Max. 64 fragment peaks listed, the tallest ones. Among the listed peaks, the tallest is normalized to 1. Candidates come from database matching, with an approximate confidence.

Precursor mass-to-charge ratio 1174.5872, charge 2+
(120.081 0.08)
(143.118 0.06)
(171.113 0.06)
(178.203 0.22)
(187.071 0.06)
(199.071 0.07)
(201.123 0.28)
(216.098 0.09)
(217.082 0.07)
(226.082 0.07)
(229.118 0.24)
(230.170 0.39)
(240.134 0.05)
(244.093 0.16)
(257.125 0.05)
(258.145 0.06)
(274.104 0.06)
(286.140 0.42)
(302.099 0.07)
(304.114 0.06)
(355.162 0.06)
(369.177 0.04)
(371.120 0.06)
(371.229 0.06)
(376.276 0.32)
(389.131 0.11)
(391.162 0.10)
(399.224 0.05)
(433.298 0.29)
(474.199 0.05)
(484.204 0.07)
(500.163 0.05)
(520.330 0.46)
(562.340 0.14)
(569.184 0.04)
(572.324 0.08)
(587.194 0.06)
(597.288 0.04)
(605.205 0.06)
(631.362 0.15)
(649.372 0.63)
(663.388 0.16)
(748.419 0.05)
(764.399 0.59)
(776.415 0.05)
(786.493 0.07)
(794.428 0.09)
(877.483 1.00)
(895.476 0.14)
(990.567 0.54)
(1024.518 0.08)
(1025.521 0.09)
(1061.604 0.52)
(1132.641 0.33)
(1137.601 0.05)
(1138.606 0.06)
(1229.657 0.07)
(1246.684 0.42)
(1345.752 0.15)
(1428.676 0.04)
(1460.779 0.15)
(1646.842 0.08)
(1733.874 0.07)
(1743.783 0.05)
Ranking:
- DLGLSESGEDVNAAILDESGK(tmt) (0.99)
Chemical formula: C95[13C]4H163N24[15N]O40 | Calculated mass: 2347.1594 Da | Precursor error: +0.2 ppm | Backbone bonds with an ion: 17 of 20 | Source protein: Protein disulfide-isomerase A4 (Pdia4, P08003) | Organism: Mus musculus | Order taken from the database: D1-L2, S5-E6, G8-E9
Fragment ions: 143.118 int. LG-CO, 171.113 int. LG, 187.071 int. GE, 199.071 int. SE-H2O, 201.123 a2, 217.082 int. SE, 229.118 b2, 230.170 tag ion, 257.125 int. NAA, 258.145 a3, 274.104 int. ESG, 286.140 b3, 302.099 int. GED, 304.114 int. SES, 371.229 a4, 376.276 y1, 389.131 int. SGED, 399.224 b4, 433.298 y2, 520.330 y3, 597.288 b6-H2O, 631.362 y4-H2O, 649.372 y4, 764.399 y5, 877.483 y6, 990.567 y7, 1061.604 y8, 1132.641 y9, 1229.657 y10-NH3, 1246.684 y10, 1345.752 y11, 1460.779 y12, 1646.842 y14, 1733.874 y15

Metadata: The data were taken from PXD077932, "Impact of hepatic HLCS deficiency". Origin (species): Mus musculus. Recorded for this sample: run type: fraction series; material: liver; genotype: Hlcs floxed; time: 24 h fasted; tmt mix: eGFP-injected control and iCre-injected Hlcs liver knockout; fraction: 5. Proteins were subjected to digestion with trypsin. MS/MS on Orbitrap Fusion Lumos, fragmentation by HCD.